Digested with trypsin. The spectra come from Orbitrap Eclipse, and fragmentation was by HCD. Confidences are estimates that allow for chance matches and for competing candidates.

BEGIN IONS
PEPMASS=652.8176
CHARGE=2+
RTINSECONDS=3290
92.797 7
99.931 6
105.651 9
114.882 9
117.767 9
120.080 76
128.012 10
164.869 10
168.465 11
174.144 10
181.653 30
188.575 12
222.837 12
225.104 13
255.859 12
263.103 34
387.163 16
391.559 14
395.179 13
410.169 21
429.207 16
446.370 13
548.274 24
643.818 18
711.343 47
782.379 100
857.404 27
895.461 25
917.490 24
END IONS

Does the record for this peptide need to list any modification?
No reportable modification.

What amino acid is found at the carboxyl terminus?
It is arginine (R).

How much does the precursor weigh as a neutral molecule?
Neutral mass = 2 × (m/z − 1.00728) = 1303.621 Da.

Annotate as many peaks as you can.
y(5)+ at 548.27, y(6)+ +Y at 711.34, y(7)+ +A at 782.38, y(8)+ +L at 895.46, b(2)+ +FD at 263.10, b(3)+ +F at 410.17, precursor-H2O++ at 643.82, Imm-F at 120.08

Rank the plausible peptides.
1. FDFLAYQASSR (99%)

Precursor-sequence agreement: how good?
m/z calculated: 652.8171. Resulting error: +0.7 ppm.

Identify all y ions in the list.
y5, y6, y7 and y8.

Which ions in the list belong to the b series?
b2 and b3.